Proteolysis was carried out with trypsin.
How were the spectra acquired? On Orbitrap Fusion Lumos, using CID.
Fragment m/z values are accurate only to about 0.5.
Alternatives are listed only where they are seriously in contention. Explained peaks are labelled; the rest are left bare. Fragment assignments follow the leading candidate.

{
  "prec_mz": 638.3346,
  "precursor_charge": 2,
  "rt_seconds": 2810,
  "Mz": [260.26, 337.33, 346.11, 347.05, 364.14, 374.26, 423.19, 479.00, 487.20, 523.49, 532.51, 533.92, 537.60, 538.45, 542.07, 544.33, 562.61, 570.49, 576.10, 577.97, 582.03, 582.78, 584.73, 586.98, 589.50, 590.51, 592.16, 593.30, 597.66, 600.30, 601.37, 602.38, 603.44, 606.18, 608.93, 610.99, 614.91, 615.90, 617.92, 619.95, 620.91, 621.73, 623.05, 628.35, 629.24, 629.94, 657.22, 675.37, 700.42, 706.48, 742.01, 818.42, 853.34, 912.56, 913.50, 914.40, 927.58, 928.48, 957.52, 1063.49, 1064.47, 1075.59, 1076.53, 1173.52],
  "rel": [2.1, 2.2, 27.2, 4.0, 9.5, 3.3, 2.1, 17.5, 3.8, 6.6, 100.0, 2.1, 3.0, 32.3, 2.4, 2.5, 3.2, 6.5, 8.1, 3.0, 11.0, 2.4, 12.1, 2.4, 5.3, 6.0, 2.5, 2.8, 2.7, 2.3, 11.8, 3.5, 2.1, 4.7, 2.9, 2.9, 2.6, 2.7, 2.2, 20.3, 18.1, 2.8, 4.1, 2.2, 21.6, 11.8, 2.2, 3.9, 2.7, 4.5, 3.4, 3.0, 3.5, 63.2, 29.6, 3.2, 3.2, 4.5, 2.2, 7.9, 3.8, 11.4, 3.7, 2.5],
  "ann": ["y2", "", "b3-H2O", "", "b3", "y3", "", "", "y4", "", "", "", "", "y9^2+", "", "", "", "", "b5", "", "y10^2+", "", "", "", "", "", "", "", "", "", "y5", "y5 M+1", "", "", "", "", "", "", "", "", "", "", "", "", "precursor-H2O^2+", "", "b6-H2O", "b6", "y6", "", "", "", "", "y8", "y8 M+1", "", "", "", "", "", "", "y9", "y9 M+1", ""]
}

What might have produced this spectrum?
ISM[+31.9898]PDVNLNLK, probability 0.90

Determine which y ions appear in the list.
y2, y3, y4, y5, y6, y8, y9 and y10.

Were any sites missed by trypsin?
No missed sites.

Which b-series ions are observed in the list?
b3, b5 and b6.